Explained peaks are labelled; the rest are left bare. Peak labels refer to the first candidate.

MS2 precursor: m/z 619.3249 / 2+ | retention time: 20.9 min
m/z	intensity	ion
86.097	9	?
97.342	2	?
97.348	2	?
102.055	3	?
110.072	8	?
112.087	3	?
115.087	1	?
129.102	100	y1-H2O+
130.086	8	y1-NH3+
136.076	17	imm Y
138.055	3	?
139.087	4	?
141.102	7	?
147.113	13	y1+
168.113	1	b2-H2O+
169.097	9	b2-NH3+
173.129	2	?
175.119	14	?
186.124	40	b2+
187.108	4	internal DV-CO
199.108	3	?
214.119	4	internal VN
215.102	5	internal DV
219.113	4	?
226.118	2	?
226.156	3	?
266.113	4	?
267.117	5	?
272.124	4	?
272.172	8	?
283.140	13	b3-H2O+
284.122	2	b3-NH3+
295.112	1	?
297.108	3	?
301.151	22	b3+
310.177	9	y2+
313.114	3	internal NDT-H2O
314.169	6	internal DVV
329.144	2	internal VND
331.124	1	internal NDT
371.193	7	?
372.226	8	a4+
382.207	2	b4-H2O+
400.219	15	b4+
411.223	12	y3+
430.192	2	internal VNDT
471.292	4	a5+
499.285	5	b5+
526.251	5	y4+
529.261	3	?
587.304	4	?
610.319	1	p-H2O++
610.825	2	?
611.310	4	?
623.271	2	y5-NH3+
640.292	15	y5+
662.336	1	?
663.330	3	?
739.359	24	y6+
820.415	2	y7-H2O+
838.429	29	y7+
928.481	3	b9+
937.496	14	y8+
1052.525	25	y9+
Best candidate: GKDVVVNDTYK [99%]
Modified residues: none
Molecular formula: C54H88N14O19
Theoretical neutral mass: 1236.6350 Da
Mass error: +0.2 ppm
Intensity explained: 78%
Bonds covered: 9 of 10
Measured neutral mass: 1236.635 Da

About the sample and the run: Sample species: Moorella thermoacetica ATCC 39073. Recorded for this sample: strain: ATCC 39073; material: spores; treatment: sporulation at 55 °C; medium: meat liver agar; extract: total spore protein extract. The peptides result from digestion with trypsin. Measured on Exactive Plus (HCD).